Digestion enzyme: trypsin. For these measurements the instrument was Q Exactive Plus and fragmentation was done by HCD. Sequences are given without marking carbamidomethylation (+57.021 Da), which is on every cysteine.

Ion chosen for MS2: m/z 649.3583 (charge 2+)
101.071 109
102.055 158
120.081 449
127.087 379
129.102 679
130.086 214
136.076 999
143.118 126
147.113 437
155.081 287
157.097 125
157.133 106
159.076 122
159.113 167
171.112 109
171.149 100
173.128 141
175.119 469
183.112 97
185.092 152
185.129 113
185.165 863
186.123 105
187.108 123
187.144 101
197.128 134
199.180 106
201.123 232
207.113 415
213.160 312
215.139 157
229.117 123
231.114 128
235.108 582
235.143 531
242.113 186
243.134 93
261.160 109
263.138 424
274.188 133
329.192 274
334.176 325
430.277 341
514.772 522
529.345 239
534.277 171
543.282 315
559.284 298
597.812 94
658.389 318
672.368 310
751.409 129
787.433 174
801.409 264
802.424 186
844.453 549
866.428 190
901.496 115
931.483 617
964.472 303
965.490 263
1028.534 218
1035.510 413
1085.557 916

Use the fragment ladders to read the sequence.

The uncharged mass of the precursor at m/z 649.3583 (2+) is 1296.702 Da.

y series, C-terminal end first, starting from the mass of water plus a proton (19.018):
y1 175.119: +156.101 = R
y2 274.188: +99.069 = V
y(n) 430.277: +156.089 = maybe R, or G + V; order not shown
y(n) 529.345: +99.068 = V
y(n) 658.389: +129.044 = possibly E
y(n) 787.433: +129.044 = E
y(n) 844.453: +57.020 = G
y(n) 931.483: +87.030 = S
y(n) 1028.534: +97.051 = P
y(n) 1085.557: +57.023 = G
Gap from the last y ion to MH+: 212.15 = maybe L/I + V; order not shown

So far the sequence reads [212.15 Da]GPSGE[129.044 Da]V[156.089 Da]VR, with masses in place of the unread parts.

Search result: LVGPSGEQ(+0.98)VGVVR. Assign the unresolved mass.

The gap of 212.15 is LV, calculated 212.152.
The gap of 129.044 is Q(+0.98), calculated 129.043.
The gap of 156.089 is GV, calculated 156.090.
Total: 1296.704 Da calculated, 1296.702 Da from the precursor.

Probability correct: 99%
Identified fragments: 102.06 is immonium E, 175.12 is y1, 185.17 is a2, 213.16 is b2, 242.11 is internal GPS, 274.19 is y2, 430.28 is y4, 514.77 is y10++, 529.35 is y5, 534.28 is y11-H2O++, 543.28 is y11++, 658.39 is y6, 787.43 is y7, 844.45 is y8, 931.48 is y9, 1028.53 is y10, 1085.56 is y11